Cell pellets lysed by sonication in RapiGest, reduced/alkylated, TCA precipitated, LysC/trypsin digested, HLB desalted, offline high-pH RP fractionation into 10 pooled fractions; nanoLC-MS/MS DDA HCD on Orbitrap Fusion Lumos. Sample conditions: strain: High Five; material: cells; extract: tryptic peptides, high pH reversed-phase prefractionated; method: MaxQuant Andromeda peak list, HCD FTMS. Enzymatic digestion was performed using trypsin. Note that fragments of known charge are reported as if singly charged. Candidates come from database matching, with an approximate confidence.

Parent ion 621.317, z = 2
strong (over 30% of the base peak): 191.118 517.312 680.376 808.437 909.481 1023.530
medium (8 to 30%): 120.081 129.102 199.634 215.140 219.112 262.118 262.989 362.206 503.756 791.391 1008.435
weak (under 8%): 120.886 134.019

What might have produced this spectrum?
1. AFNTQYGTLAR	very strong, 99%

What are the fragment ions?
120.081 (imm(F)); 191.118 (a2); 215.140 (internal TL); 219.112 (b2); 262.118 (internal FN); 503.756 (y9-NH3++); 517.312 (y5); 680.376 (y6); 808.437 (y7); 909.481 (y8); 1023.530 (y9)